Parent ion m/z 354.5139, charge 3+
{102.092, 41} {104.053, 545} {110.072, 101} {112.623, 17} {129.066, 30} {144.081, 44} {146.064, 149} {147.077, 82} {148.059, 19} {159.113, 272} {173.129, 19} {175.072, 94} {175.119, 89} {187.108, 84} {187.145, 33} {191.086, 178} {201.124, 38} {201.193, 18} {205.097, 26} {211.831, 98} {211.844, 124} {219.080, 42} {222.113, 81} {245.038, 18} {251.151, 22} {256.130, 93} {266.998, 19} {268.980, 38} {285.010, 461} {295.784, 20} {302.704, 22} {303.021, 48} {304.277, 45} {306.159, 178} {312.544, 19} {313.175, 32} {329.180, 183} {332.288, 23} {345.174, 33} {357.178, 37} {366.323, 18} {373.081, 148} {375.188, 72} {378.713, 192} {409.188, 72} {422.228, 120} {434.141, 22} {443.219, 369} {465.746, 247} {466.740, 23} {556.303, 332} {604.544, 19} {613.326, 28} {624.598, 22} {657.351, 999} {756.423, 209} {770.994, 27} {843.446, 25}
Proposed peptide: MSSVTLHMR (confidence 0.99)
Modifications: none; Error: +3.9 ppm; Matched intensity: 71%; Bond coverage: 8 of 8; Protein: Zinc finger protein 568 (ZNF568, Q3ZCX4); Species: Homo sapiens
Identified fragments:
{102.092, 41} [?] {104.053, 545} [imm. M] {110.072, 101} [imm. H] {112.623, 17} [?] {129.066, 30} [?] {144.081, 44} [?] {146.064, 149} [?] {147.077, 82} [SS-CO internal] {148.059, 19} [?] {159.113, 272} [SV-CO internal] {173.129, 19} [VT-CO internal] {175.072, 94} [SS internal] {175.119, 89} [y1] {187.108, 84} [SV internal] {187.145, 33} [?] {191.086, 178} [a2] {201.124, 38} [VT internal] {201.193, 18} [?] {205.097, 26} [?] {211.831, 98} [?] {211.844, 124} [?] {219.080, 42} [b2] {222.113, 81} [y3++] {245.038, 18} [?] {251.151, 22} [LH internal] {256.130, 93} [?] {266.998, 19} [?] {268.980, 38} [?] {285.010, 461} [?] {295.784, 20} [?] {302.704, 22} [?] {303.021, 48} [?] {304.277, 45} [?] {306.159, 178} [y2] {312.544, 19} [?] {313.175, 32} [?] {329.180, 183} [y5++] {332.288, 23} [?] {345.174, 33} [?] {357.178, 37} [?] {366.323, 18} [?] {373.081, 148} [?] {375.188, 72} [SSVT internal] {378.713, 192} [y6++] {409.188, 72} [?] {422.228, 120} [y7++] {434.141, 22} [?] {443.219, 369} [y3] {465.746, 247} [y8++] {466.740, 23} [?] {556.303, 332} [y4] {604.544, 19} [?] {613.326, 28} [?] {624.598, 22} [?] {657.351, 999} [y5] {756.423, 209} [y6] {770.994, 27} [?] {843.446, 25} [y7]

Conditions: Sample species: Homo sapiens. Recorded for this sample: strain: U2OS; material: cells; method: Q Exactive HF; fraction: F5. Cleavage enzyme: trypsin. Peptides were fragmented with HCD.